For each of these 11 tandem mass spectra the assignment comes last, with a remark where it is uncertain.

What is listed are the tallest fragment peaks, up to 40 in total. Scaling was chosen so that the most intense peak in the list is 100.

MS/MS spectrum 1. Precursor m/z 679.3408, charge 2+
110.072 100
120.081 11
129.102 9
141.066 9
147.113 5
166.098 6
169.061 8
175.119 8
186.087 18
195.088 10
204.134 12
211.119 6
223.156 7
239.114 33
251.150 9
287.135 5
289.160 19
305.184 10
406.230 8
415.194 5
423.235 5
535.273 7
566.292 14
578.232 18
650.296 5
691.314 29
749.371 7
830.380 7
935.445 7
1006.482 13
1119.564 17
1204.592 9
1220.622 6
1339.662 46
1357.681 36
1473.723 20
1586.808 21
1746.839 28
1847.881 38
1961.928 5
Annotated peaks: 147.113 [y1], 204.134 [y2], 305.184 [y3], 406.230 [y4], 535.273 [y5], 650.296 [y6], 749.371 [y7], 935.445 [y8], 1006.482 [y9], 1119.564 [y10], 1220.622 [y11], 239.114 [b2], 423.235 [b4], 129.102 [y1-H2O], 211.119 [a2], 1357.681 [parent], 110.072 [imm(H)]
Best match: HTLAWVDETTGK
Conf.: 99%
Competing matches: nothing close
Modified residues: none
Molecular formula: C60H92N16O20
Calculated mass: 1356.6674 Da
Error: -0.2 ppm
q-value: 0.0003
Observed mass: 1356.667 Da

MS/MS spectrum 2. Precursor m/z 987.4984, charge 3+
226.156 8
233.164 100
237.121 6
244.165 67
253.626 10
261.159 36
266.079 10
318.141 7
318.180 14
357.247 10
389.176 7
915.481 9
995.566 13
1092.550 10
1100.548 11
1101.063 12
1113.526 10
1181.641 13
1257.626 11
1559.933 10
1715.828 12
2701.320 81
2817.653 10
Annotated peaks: 244.165 [y2], 357.247 [y3], 1715.828 [y14], 1257.626 [y21^2], 261.159 [b2], 318.180 [b3], 226.156 [y2-H2O], 233.164 [a2]
Best match: FLGEDSIQELIDFC(+57.02)LSYMSNIKIPK
Conf.: 90%
Competing matches: nothing close
Modified residues: carbamidomethylation on C14
Molecular formula: C134H210N30O41S2
Calculated mass: 2959.4711 Da
Error: +0.8 ppm
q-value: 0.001
Observed mass: 2959.473 Da

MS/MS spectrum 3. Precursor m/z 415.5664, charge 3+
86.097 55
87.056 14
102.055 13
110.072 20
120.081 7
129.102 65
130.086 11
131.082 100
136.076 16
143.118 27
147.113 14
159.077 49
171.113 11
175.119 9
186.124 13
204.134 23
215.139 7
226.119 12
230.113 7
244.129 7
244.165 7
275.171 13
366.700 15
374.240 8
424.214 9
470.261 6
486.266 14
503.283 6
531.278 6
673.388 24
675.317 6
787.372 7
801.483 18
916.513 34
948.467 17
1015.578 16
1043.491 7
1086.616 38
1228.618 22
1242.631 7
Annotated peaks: 147.113 [y1], 204.134 [y2], 275.171 [y3], 374.240 [y4], 503.283 [y5], 673.388 [y7], 801.483 [y8], 916.513 [y9], 1015.578 [y10], 1086.616 [y11], 159.077 [b2], 230.113 [b3], 129.102 [y1-H2O], 130.086 [y1-NH3], 186.124 [y2-H2O], 131.082 [a2], 143.118 [internal AV-CO], 171.113 [internal AV], 244.129 [internal DK], 86.097 [imm(L/I)], 102.055 [imm(E)]
Best match: SAAVDKGIEVAGK
Conf.: 99%
Competing matches: nothing close
Modified residues: none
Molecular formula: C53H93N15O19
Calculated mass: 1243.6772 Da
Error: +0.1 ppm
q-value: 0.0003
Observed mass: 1243.677 Da

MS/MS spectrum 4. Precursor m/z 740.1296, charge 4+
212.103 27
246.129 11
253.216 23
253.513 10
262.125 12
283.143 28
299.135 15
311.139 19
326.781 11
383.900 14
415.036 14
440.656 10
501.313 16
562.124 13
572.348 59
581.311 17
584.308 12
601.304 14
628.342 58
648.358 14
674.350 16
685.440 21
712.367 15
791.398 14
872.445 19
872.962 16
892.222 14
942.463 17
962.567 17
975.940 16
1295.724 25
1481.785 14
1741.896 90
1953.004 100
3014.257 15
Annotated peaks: 962.567 [y9], 1295.724 [y11], 648.358 [y11^2], 1481.785 [y12], 1741.896 [y14], 581.311 [y14^3], 1953.004 [y16], 299.135 [b4-H2O], 584.308 [b7-H2O], 712.367 [b8-H2O]
Best match: ATSGATIQFQPNPYWWFTIISTSGKR
Conf.: 60%
Competing matches: nothing close
Observed mass: 2956.489 Da

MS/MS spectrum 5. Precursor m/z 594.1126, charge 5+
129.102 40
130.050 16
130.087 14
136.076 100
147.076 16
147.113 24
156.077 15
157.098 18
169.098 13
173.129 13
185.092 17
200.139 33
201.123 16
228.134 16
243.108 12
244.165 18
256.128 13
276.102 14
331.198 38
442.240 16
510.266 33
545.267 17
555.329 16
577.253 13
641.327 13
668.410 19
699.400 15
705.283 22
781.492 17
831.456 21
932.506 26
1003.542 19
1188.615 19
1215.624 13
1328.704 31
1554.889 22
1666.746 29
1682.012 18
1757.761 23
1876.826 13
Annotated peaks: 147.113 [y1], 442.240 [y4], 555.329 [y5], 668.410 [y6], 781.492 [y7], 1215.624 [b10], 1328.704 [b11], 129.102 [y1-H2O], 130.087 [y1-NH3], 510.266 [b4-H2O], 256.128 [b4-NH3^2]
Best match: IREETDTKIELPAEGSDSDVIIITGHK
Conf.: 90%
Competing matches: nothing close
Modified residues: none
Molecular formula: C127H212N34O47
Calculated mass: 2965.5244 Da
Error: +0.7 ppm
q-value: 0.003
Observed mass: 2965.527 Da

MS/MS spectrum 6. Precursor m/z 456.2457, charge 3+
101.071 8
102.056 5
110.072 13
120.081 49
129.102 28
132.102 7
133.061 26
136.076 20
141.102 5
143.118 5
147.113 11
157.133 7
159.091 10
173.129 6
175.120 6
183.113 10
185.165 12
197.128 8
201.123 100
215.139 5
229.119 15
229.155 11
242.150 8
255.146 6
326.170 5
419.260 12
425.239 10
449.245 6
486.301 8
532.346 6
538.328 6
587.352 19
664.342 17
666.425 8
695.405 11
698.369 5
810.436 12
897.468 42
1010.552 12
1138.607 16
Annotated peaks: 147.113 [y1], 419.260 [y4], 532.346 [y5], 695.405 [y6], 810.436 [y7], 897.468 [y8], 1010.552 [y9], 1138.607 [y11], 229.119 [b2], 129.102 [y1-H2O], 201.123 [a2], 242.150 [internal LGA], 136.076 [imm(Y)]
Best match: DLGAISDYLGSKK
Conf.: 99%
Competing matches: nothing close
Modified residues: none
Molecular formula: C60H99N15O21
Calculated mass: 1365.7140 Da
Error: +0.9 ppm
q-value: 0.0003
Observed mass: 1365.715 Da

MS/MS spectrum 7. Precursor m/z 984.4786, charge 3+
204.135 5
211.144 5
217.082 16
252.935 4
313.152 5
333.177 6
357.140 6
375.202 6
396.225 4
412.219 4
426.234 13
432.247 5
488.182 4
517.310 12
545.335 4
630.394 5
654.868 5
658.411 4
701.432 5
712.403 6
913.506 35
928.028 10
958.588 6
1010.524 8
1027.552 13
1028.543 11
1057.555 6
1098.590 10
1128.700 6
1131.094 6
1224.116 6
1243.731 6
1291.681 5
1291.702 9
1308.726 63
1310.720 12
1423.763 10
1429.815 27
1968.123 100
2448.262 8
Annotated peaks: 517.310 [y5], 630.394 [y6], 701.432 [y7], 913.506 [y9], 1027.552 [y10], 1098.590 [y11], 1308.726 [y13], 654.868 [y13^2], 1423.763 [y14], 217.082 [b2], 1010.524 [y10-NH3], 1291.702 [y13-NH3], 488.182 [b5-H2O], 211.144 [internal PL], 375.202 [internal FNL], 396.225 [internal PLAN]
Best match: TDMSAWFNLFSDLDPLANPDAIGQGKK
Conf.: 90%
Competing matches: nothing close
Modified residues: none
Molecular formula: C132H199N33O42S
Calculated mass: 2950.4171 Da
Error: -1.1 ppm
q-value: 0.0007
Observed mass: 2950.414 Da

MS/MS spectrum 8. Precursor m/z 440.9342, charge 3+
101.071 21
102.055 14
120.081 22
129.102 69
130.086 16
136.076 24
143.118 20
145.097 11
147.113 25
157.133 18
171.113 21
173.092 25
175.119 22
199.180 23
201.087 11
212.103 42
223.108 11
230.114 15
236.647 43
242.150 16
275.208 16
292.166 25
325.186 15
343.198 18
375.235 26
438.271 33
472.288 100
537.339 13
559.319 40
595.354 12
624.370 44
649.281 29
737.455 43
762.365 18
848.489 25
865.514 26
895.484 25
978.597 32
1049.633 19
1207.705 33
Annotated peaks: 147.113 [y1], 275.208 [y2], 438.271 [y3], 537.339 [y4], 624.370 [y5], 737.455 [y6], 865.514 [y7], 978.597 [y8], 1049.633 [y9], 1207.705 [y11], 171.113 [b2], 343.198 [b4], 129.102 [y1-H2O], 130.086 [y1-NH3], 848.489 [y7-NH3], 595.354 [y11-H2O^2], 325.186 [b4-H2O], 143.118 [a2], 145.097 [internal TA-CO], 173.092 [internal TA], 212.103 [internal GTA-H2O], 230.114 [internal GTA], 242.150 [internal LQ], 292.166 [internal YK], 101.071 [imm(Q)], 136.076 [imm(Y)]
Best match: IGTALQLSVYKK
Conf.: 99%
Competing matches: nothing close
Modified residues: none
Molecular formula: C61H105N15O17
Calculated mass: 1319.7813 Da
Error: -0.4 ppm
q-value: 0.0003
Observed mass: 1319.781 Da

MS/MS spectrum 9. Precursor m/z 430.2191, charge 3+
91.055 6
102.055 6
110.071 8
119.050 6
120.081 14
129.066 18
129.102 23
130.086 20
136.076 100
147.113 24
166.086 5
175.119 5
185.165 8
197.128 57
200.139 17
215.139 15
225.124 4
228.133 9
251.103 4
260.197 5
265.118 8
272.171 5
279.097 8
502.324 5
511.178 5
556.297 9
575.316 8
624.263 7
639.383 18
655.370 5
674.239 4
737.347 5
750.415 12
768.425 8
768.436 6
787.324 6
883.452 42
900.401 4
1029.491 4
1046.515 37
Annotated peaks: 147.113 [y1], 260.197 [y2], 502.324 [y4], 639.383 [y5], 768.425 [y6], 883.452 [y7], 1046.515 [y8], 787.324 [b6], 129.102 [y1-H2O], 130.086 [y1-NH3], 750.415 [y6-H2O], 1029.491 [y8-NH3], 225.124 [b2-H2O], 102.055 [a1], 215.139 [a2], 251.103 [internal YD-CO], 279.097 [internal YD], 511.178 [internal DEHE], 110.071 [imm(H)], 136.076 [imm(Y)]
Best match: EIYDEHELLK
Conf.: 99%
Competing matches: nothing close
Modified residues: none
Molecular formula: C58H89N13O20
Calculated mass: 1287.6347 Da
Error: +0.6 ppm
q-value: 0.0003
Observed mass: 1287.635 Da

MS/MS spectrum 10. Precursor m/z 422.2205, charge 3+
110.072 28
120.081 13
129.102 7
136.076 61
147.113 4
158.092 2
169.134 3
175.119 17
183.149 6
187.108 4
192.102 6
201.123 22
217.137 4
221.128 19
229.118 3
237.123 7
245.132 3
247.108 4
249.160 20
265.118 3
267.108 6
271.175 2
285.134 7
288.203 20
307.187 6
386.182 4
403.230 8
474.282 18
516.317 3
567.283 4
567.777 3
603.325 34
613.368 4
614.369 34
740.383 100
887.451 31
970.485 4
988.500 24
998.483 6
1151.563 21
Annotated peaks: 175.119 [y1], 288.203 [y2], 474.282 [y3], 603.325 [y4], 740.383 [y5], 887.451 [y6], 988.500 [y7], 1151.563 [y8], 158.092 [y1-NH3], 271.175 [y2-NH3], 970.485 [y7-H2O], 567.283 [y8-H2O^2], 567.777 [y8-NH3^2], 249.160 [a2], 237.123 [internal YT-CO], 247.108 [internal YT-H2O], 265.118 [internal YT], 267.108 [internal HE], 285.134 [internal FH], 386.182 [internal TFH], 110.072 [imm(H)], 120.081 [imm(F)], 136.076 [imm(Y)]
Best match: LYTFHEWIR
Conf.: 99%
Competing matches: nothing close
Modified residues: none
Molecular formula: C62H85N15O14
Calculated mass: 1263.6400 Da
Error: -0.3 ppm
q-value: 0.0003
Observed mass: 1263.640 Da

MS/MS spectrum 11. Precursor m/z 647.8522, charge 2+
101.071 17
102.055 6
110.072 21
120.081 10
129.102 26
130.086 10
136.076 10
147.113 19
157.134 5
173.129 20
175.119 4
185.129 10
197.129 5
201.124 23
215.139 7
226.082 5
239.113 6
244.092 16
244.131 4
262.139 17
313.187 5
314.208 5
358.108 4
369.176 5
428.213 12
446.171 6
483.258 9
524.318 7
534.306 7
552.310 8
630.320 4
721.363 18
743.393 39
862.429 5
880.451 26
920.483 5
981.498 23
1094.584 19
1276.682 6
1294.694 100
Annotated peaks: 147.113 [y1], 262.139 [y2], 743.393 [y7], 880.451 [y8], 981.498 [y9], 1094.584 [y10], 201.124 [b2], 314.208 [b3], 552.310 [b5], 920.483 [b9], 129.102 [y1-H2O], 130.086 [y1-NH3], 244.131 [y2-H2O], 534.306 [b5-H2O], 173.129 [a2], 524.318 [a5], 1294.694 [parent], 157.134 [internal AI-CO], 185.129 [internal AI], 197.129 [internal LT-H2O], 215.139 [internal LT], 239.113 [internal TH], 369.176 [internal PEAA], 102.055 [imm(E)], 110.072 [imm(H)]
Best match: SLLTHPEAAIDK
Conf.: 99%
Competing matches: nothing close
Modified residues: none
Molecular formula: C57H95N15O19
Calculated mass: 1293.6929 Da
Error: -2.3 ppm
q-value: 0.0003
Observed mass: 1293.690 Da

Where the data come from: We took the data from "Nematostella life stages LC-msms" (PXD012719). The sample derives from Nematostella vectensis. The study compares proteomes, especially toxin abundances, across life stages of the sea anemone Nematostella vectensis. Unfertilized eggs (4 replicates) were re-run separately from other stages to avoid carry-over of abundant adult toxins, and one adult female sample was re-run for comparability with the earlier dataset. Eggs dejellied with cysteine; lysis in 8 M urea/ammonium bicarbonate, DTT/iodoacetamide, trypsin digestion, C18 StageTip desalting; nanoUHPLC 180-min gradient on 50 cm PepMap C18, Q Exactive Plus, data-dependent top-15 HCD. Proteins were subjected to digestion with trypsin. Multiply charged fragments may be listed at their singly charged m/z, since the data were charge-deconvoluted.